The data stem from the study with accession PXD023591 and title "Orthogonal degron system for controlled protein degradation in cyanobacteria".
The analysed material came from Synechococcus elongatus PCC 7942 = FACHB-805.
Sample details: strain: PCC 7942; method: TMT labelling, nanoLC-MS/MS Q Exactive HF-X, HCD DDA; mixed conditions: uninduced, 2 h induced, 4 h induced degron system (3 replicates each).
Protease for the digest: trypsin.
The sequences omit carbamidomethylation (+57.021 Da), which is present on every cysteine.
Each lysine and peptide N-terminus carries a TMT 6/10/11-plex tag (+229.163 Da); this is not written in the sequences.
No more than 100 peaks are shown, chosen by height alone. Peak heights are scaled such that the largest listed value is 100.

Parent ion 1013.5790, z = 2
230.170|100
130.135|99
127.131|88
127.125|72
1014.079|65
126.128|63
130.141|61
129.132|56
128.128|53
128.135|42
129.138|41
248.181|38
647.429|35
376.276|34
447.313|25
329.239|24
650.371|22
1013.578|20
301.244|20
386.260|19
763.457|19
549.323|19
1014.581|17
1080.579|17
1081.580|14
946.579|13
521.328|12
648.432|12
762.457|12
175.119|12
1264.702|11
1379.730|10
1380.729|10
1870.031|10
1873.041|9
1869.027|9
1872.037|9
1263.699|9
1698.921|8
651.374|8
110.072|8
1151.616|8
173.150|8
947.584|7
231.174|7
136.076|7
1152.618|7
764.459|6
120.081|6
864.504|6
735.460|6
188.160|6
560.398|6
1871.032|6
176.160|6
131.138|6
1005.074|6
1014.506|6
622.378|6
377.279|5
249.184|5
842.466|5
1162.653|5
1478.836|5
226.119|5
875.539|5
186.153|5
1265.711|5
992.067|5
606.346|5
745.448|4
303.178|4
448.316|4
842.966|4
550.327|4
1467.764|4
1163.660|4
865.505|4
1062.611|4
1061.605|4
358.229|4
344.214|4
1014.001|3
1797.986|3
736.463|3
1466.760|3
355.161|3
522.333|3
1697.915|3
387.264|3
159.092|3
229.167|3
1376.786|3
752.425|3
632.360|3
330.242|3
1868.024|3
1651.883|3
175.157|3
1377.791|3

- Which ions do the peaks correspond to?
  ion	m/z
reporter ion	126.13
reporter ion	127.13
reporter ion	127.13
reporter ion	128.13
reporter ion	128.14
reporter ion	129.13
reporter ion	129.14
reporter ion	130.14
reporter ion	130.14
reporter ion	131.14
imm. Y	136.08
tag ion	230.17
tag ion M+1	231.17
a1	301.24
b1	329.24
b1 M+1	330.24
y1	376.28
y1 M+1	377.28
b2	386.26
b2 M+1	387.26
y2	447.31
y2 M+1	448.32
a3	521.33
a3 M+1	522.33
b3	549.32
b3 M+1	550.33
y3	560.40
a4	622.38
y10(2+)	632.36
y4	647.43
y4 M+1	648.43
b4	650.37
b4 M+1	651.37
a5	735.46
a5 M+1	736.46
b5-18	745.45
y5	762.46
b5	763.46
b5 M+1	764.46
b6	864.50
b6 M+1	865.51
y6	875.54
y7	946.58
y7 M+1	947.58
p-17(2+)	1005.07
p(2+)	1013.58
y8	1061.61
y8 M+1	1062.61
b8	1080.58
b8 M+1	1081.58
b9	1151.62
b9 M+1	1152.62
y9	1162.65
y9 M+1	1163.66
y10	1263.70
b10	1264.70
b10 M+1	1265.71
y11	1376.79
y11 M+1	1377.79
b11	1379.73
b11 M+1	1380.73
b12	1466.76
b12 M+1	1467.76
y14	1697.92

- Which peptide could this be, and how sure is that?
  VGYTITTDAIDSLAK (0.99)

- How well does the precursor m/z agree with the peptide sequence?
  The calculated m/z comes out at 1013.5773, for an error of +1.7 ppm.

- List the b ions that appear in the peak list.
  b1, b2, b3, b4, b5, b6, b8, b9, b10, b11 and b12.

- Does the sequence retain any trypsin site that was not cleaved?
  None.